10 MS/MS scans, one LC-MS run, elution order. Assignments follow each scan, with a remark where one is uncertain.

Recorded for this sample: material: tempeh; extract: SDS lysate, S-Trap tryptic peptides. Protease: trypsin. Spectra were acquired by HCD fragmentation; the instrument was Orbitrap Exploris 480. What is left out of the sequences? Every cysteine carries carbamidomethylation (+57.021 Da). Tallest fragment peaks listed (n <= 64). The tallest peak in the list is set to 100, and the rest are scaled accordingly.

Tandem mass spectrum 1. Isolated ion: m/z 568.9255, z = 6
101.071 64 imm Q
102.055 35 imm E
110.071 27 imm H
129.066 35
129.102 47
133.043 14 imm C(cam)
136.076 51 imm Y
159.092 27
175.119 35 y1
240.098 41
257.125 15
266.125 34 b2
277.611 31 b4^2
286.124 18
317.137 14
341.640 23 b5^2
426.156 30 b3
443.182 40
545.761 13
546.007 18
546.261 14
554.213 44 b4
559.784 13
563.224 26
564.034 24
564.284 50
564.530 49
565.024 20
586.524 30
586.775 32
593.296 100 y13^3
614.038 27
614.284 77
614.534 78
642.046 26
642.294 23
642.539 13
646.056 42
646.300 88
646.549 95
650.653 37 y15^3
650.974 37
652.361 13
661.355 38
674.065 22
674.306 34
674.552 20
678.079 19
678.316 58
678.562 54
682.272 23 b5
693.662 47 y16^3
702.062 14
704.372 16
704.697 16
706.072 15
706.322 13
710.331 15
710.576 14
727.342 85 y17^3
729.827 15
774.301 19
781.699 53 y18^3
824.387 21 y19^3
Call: HQCQQQQQYTEGDKRVCLQSCDRYHR
Confidence: 0.90
Also possible: none found
Error: +1.1 ppm
Share of listed intensity explained: 35%
Bonds covered: 11 of 25
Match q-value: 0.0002

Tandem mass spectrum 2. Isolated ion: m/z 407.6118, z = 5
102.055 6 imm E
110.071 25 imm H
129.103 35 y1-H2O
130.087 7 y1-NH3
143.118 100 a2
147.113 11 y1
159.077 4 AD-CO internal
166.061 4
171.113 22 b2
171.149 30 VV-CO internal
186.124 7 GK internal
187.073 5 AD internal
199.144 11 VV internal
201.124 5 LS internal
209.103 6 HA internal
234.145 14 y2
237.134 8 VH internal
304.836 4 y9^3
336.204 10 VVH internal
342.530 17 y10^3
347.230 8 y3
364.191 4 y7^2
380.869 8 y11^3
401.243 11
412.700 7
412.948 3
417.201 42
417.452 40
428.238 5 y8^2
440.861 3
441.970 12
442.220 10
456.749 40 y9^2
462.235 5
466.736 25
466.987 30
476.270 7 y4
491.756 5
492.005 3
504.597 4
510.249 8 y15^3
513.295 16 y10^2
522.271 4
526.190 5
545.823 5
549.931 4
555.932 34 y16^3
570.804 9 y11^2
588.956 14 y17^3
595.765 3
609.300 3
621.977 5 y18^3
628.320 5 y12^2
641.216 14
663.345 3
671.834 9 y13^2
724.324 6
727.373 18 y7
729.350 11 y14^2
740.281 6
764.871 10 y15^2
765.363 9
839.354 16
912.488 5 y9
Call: AVVVHADSDDLGKGGHELSK
Confidence: 0.99
Also possible: none found
Error: +2.4 ppm
Share of listed intensity explained: 66%
Bonds covered: 16 of 19
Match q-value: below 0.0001

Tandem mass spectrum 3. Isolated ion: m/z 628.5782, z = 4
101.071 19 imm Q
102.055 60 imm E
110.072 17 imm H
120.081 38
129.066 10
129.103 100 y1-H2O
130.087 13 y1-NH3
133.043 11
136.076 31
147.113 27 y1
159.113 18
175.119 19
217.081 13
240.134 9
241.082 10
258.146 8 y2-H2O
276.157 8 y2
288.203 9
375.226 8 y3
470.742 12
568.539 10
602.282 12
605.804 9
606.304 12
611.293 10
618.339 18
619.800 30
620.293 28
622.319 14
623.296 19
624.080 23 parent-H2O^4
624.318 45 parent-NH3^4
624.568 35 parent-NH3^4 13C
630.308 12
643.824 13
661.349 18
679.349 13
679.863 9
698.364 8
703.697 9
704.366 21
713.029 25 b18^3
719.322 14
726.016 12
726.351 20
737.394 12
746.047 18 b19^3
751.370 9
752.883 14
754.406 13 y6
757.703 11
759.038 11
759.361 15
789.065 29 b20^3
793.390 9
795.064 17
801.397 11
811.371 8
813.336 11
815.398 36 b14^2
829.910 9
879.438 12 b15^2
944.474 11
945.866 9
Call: (ac)-ASEQLARRENTTTEKEIHVEK
Confidence: 0.70
Also possible: ASEQLARRENTTTEK(ac)EIHVEK, probability 0.20

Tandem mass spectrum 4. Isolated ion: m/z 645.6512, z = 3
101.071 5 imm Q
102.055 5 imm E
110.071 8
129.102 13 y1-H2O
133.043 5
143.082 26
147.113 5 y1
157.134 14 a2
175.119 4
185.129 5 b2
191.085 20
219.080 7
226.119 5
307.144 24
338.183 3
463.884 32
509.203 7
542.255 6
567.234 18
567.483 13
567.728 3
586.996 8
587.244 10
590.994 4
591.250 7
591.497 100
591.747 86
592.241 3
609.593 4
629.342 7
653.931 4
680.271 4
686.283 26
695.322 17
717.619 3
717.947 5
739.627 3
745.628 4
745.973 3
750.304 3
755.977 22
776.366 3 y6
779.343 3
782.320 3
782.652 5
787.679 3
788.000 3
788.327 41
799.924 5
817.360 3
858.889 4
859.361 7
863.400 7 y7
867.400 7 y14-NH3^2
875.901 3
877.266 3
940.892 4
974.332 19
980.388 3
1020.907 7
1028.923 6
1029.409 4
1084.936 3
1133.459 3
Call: ALQKIM(ox)ENQSEELEEK
Confidence: 0.90
Also possible: none found
Error: +0.8 ppm
Share of listed intensity explained: 9%
Bonds covered: 4 of 15
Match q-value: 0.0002

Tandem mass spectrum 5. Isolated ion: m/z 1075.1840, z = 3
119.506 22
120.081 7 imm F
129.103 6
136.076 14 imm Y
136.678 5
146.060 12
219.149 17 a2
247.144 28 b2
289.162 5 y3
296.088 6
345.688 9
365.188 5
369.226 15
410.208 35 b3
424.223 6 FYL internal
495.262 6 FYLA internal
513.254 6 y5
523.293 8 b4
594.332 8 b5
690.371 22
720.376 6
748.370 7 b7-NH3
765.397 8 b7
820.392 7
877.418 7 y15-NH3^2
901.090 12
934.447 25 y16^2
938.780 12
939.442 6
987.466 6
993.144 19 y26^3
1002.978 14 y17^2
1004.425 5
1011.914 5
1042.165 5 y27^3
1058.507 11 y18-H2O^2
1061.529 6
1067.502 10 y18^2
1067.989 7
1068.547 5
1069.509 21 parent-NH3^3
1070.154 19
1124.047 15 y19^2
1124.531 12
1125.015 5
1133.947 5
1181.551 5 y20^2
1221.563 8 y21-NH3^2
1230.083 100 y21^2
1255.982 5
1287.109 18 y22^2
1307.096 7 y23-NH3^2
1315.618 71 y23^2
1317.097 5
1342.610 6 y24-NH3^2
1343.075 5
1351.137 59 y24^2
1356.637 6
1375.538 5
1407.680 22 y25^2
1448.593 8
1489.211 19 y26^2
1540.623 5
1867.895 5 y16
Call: VFYLAGNPDIEHPETMQQQQQQKSHGGR
Confidence: 0.90
Also possible: none found
Error: +1.1 ppm
Share of listed intensity explained: 70%
Bonds covered: 14 of 27
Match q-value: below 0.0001

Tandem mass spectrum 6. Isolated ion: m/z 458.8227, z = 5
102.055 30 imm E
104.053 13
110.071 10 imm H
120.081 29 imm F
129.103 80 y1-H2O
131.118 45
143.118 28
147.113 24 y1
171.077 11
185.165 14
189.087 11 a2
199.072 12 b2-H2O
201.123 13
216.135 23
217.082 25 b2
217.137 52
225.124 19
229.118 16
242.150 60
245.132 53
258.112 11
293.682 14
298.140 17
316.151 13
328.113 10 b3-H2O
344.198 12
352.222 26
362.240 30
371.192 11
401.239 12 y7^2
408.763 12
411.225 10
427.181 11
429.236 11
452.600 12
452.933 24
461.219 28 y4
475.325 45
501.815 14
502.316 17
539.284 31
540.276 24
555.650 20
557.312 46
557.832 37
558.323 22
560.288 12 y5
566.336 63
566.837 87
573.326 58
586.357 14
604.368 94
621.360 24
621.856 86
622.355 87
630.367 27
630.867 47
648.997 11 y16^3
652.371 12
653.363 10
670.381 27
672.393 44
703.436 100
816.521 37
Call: TDESEHFVWKDDIKVPCGK
Confidence: 0.90
Also possible: none found
Error: +1.5 ppm
Share of listed intensity explained: 15%
Bonds covered: 6 of 18
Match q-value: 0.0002
Likely also present: LQESVIVEISKK [z=3] - b2 at 242.15 | y3 at 362.24 | b3 at 371.19 | y4 at 475.33 | y5 at 604.37 | b6 at 670.38 | y6 at 703.44 | y7 at 816.52

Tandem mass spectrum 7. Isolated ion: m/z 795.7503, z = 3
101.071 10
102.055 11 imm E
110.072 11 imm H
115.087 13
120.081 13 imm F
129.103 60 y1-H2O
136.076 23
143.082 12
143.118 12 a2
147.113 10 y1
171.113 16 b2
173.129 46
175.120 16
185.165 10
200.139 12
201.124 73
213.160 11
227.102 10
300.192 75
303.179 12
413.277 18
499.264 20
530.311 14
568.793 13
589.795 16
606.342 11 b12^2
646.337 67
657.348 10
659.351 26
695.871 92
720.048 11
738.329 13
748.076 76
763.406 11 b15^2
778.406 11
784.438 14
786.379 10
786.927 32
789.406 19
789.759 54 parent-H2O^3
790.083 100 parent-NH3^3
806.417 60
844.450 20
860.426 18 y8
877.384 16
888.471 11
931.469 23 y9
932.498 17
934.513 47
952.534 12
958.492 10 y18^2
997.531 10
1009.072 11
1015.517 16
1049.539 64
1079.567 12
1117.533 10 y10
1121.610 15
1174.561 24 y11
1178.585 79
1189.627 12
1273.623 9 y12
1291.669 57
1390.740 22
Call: VAADLRDKATAVGWAAAHFSAEK
Confidence: 0.90
Also possible: none found
Error: +2.3 ppm
Share of listed intensity explained: 24%
Bonds covered: 8 of 22
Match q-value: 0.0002

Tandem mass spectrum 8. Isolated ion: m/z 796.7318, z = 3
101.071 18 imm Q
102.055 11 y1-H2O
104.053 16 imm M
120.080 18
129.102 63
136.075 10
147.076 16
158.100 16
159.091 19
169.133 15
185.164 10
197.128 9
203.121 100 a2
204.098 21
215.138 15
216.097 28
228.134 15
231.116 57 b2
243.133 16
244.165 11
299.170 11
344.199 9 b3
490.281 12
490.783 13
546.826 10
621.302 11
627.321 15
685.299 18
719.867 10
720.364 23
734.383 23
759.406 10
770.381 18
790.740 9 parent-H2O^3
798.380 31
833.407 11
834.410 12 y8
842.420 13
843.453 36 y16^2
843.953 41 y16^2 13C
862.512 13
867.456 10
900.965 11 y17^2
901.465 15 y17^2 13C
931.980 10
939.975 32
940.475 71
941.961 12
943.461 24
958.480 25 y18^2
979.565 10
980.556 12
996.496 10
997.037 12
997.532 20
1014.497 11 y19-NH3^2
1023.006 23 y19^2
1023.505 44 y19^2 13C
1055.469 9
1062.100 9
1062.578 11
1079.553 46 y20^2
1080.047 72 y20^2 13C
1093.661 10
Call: MVLEDDPNSLLQKAADLEASKT
Confidence: 0.90
Also possible: none found
Error: -6.5 ppm
Share of listed intensity explained: 41%
Bonds covered: 6 of 21
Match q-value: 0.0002

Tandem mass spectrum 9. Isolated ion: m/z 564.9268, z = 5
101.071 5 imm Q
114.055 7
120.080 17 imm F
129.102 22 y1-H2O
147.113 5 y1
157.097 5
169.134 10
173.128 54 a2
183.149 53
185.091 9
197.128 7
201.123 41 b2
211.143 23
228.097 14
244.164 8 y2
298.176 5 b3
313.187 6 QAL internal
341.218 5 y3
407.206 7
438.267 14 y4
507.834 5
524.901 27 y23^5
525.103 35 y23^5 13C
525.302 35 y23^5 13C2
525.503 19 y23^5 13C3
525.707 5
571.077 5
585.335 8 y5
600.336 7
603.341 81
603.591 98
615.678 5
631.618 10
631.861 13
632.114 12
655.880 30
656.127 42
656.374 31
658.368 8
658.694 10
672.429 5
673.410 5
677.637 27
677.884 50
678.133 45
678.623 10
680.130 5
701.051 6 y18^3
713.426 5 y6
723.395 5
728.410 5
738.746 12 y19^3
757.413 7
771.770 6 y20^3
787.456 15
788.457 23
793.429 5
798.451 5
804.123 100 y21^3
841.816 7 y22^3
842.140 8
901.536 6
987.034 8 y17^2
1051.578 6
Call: ISPLPVLKEIFRTDGEQALKFPPPK
Confidence: 0.99
Also possible: none found
Error: +0.9 ppm
Share of listed intensity explained: 38%
Bonds covered: 13 of 24
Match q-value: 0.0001

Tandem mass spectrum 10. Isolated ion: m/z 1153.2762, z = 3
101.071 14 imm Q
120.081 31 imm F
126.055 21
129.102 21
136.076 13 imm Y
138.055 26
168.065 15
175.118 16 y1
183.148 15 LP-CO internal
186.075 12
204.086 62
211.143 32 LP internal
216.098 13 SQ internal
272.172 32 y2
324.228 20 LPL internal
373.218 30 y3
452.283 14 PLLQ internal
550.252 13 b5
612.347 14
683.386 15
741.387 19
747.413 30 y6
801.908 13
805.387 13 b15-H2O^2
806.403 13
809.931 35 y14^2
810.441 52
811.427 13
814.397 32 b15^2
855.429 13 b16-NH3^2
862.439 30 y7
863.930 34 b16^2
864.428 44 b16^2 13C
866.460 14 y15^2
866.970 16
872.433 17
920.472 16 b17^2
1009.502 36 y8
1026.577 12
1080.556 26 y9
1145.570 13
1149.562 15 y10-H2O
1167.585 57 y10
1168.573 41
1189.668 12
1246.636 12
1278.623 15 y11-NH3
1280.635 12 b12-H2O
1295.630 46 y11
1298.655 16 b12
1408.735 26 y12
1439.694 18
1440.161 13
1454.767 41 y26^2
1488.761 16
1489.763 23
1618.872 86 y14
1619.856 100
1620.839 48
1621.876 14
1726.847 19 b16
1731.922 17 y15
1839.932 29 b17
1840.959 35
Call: SSDFLTYGLKSVSQNVLPLLQSAFDLNFTPR
Confidence: 0.99
Also possible: none found
Error: +4.0 ppm
Share of listed intensity explained: 58%
Bonds covered: 15 of 30
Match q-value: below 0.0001